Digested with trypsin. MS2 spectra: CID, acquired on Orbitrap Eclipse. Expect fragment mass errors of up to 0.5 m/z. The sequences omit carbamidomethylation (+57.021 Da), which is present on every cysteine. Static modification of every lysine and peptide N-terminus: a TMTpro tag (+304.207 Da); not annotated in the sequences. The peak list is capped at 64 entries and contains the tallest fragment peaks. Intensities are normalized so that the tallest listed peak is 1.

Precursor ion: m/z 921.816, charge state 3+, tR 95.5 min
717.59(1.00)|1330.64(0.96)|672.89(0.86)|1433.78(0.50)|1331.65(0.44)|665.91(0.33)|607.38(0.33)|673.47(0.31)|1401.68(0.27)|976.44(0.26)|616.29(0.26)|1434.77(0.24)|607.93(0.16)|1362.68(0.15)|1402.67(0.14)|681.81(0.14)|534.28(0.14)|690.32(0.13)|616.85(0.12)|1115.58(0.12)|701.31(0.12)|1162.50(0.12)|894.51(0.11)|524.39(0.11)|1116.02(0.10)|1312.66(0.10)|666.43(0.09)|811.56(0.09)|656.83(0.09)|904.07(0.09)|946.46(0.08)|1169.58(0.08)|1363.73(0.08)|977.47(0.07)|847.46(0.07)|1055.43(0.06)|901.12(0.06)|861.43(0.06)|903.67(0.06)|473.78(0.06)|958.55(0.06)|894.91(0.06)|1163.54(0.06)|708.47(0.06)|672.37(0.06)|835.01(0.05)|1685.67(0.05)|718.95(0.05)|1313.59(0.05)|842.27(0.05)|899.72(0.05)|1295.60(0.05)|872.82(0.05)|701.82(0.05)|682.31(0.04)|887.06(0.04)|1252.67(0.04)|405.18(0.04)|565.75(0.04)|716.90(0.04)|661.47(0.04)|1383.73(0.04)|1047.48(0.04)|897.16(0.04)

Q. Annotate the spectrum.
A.
405.18  y_3
524.39  b_7 2+
534.28  y_4
616.29  y_5-NH3
656.83  y_12-H2O 2+
661.47  b_4
665.91  y_12 2+
672.37  y_6-H2O
681.81  b_10 2+
690.32  y_6
701.31  y_13 2+
708.47  b_11-H2O 2+
717.59  b_11 2+
847.46  b_5
894.51  b_14 2+
946.46  b_6
976.44  y_9
977.47  y_9 M+1
1047.48  b_7
1115.58  b_19 2+
1162.50  y_10
1163.54  y_10 M+1
1312.66  y_12-H2O
1330.64  y_12
1331.65  y_12 M+1
1362.68  b_10
1363.73  b_10 M+1
1383.73  y_13-H2O
1401.68  y_13
1402.67  y_13 M+1
1433.78  b_11
1434.77  b_11 M+1

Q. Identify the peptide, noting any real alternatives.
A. VAADWVTTTLAPAWGTQGVEETR, probability 99%

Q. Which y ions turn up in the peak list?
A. y3, y4, y6, y9, y10, y12 and y13.